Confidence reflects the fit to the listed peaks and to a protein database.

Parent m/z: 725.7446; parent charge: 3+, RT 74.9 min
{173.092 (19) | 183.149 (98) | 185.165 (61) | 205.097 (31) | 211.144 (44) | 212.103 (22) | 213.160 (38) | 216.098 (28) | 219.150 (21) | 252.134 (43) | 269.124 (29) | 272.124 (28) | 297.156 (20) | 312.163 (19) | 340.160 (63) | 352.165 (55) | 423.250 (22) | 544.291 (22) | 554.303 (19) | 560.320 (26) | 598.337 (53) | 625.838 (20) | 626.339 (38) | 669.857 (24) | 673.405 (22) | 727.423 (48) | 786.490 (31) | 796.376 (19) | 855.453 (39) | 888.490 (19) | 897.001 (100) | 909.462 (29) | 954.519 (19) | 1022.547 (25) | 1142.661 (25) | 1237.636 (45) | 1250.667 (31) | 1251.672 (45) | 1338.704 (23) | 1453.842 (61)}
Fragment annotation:
| m/z | ion |
|---|---|
| 560.32 | y(4)+ |
| 673.41 | y(5)+ |
| 786.49 | y(6)+ |
| 1142.66 | y(9)+ |
| 1453.84 | y(12)+ |
| 727.42 | y(12)++ |
| 897.00 | y(16)++ |
| 173.09 | b(2)+ |
| 888.49 | y(16)-NH3++ |
| 252.13 | b(3)-H2O+ |
| 269.12 | internal PNG |
| 340.16 | internal PNGA |
Sequences that fit:
1. ATPLPNGAPTINEILLHYLK [strong, 90%]
Calculated mass: 2174.2099 Da | Precursor error: +0.9 ppm | Intensity explained: 34% | Cleavages seen: 7 of 19 | Source protein: Nucleolar protein dao-5 (PSYICH_LOCUS6137, A0A9P0CT84) | Position in protein: 34-53 | Taxon: Psylliodes chrysocephalus

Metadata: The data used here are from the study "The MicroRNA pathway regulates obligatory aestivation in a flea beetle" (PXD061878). Taxonomy: Psylliodes chrysocephalus. The proteins underwent trypsin digestion. MS2 spectra: HCD, acquired on Q Exactive.